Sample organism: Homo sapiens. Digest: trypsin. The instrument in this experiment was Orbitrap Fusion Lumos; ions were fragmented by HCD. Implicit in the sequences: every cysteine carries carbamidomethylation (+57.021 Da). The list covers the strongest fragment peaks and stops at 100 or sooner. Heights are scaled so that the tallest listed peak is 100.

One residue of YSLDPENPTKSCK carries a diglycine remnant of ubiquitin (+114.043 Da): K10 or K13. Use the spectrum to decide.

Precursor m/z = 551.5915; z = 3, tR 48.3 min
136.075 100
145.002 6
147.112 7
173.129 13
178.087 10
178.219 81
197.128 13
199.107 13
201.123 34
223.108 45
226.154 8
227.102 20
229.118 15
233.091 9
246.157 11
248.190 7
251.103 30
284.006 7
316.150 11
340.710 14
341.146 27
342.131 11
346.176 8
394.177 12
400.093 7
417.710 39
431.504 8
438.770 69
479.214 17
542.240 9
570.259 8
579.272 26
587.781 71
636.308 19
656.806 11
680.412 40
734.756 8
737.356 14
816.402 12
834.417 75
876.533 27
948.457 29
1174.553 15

The observation of y1+ at 147.112 and y3+ at 394.177 is consistent with K10 and inconsistent with K13. Localized to K10: YSLDPENPTK[+114.0429]SCK.

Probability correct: 0.99
Peak labels: 147.11 = y1+ | 394.18 = y3+ | 636.31 = y4+ | 737.36 = y5+ | 834.42 = y6+ | 417.71 = y6++ | 948.46 = y7+ | 1174.55 = y9+ | 587.78 = y9++ | 251.10 = b2+ | 479.21 = b4+ | 816.40 = y6-H2O+ | 579.27 = y9-NH3++ | 233.09 = b2-H2O+ | 346.18 = b3-H2O+ | 223.11 = a2+ | 173.13 = internal SL-CO | 199.11 = internal PT | 201.12 = internal SL | 227.10 = internal PE | 229.12 = internal LD | 316.15 = internal SLD | 341.15 = internal PEN | 342.13 = internal DPE | 136.08 = immonium Y